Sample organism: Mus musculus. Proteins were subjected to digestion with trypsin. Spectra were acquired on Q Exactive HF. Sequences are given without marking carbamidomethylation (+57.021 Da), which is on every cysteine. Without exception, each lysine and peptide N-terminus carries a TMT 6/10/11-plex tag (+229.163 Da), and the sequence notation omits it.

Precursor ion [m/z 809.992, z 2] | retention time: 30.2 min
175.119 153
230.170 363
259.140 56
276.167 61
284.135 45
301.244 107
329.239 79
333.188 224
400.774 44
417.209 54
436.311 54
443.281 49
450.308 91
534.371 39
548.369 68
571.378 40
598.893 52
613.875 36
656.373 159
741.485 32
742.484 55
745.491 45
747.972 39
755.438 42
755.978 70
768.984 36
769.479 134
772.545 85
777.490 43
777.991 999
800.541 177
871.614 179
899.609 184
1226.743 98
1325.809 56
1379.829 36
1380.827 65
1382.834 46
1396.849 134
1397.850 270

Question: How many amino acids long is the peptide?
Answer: 10 residues.

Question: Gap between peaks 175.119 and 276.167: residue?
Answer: The observed gap, 101.048, agrees with the residue mass of threonine (T), 101.048.

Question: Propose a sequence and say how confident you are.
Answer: VNKVPVTM(ox)TR, 0.99

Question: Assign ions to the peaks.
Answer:
- 777.991: precursor-CH4SO++
- 230.170: cleaved tag
- 899.609: b_4
- 871.614: a_4
- 800.541: b_3
- 656.373: y_6-CH4SO
- 175.119: y_1
- 301.244: a_1
- 1226.743: y_9-CH4SO
- 772.545: a_3
- 329.239: b_1
- 548.369: b_6++
- 276.167: y_2
- 259.140: y_2-NH3
- 1325.809: b_8-H2O
- 598.893: b_7++
- 443.281: b_2
- 755.438: y_7-CH4SO
- 571.378: internal-NKV

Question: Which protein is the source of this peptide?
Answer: Titin (Ttn, A2ASS6), residues 31770 to 31779.

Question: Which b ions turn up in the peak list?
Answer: b1, b2, b3, b4, b6 and b7.

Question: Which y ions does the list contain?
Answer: y1 and y2.

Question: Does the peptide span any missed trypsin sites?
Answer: 1 missed: after K3.